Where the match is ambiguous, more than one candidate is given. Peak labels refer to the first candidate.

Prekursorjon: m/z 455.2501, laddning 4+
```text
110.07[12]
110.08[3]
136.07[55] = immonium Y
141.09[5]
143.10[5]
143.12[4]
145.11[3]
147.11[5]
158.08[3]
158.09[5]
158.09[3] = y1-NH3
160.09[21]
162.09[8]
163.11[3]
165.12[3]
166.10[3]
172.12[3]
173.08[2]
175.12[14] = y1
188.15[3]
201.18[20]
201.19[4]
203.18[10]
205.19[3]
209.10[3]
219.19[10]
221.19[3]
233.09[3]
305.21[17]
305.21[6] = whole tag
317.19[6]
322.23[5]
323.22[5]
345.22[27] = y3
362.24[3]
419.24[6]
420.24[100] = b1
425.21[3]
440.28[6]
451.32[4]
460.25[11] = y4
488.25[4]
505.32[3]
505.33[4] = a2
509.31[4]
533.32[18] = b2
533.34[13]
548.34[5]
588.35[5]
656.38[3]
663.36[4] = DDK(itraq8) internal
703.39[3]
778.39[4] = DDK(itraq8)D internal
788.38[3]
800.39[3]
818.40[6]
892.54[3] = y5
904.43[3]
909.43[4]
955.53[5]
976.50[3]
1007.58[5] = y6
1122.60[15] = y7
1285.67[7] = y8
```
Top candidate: (itraq8)-DLYDDK(itraq8)DGLR
Match probability: 0.99
PTMs: an iTRAQ 8-plex tag on the N-terminus and an iTRAQ 8-plex tag on K6; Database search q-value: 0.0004; Source protein: Splicing factor 3A subunit 3 (Sf3a3, Q9D554); Observed mass: 1816.971 Da

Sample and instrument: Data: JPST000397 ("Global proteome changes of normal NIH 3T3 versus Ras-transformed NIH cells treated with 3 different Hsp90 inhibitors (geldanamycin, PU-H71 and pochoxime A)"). Biological source: Mus musculus. Experimental condition: material: cultured fibroblast cells; time: 24 h treatment; medium: DMEM with 10% fetal bovine serum; mixed in run: normal NIH-3T3 and Ras-transformed NIH-3T3 cells treated with vehicle (DMSO), geldanamycin, PU-H71 or pochoxime A. Digestion protease: trypsin. Source instrument: TripleTOF 5600.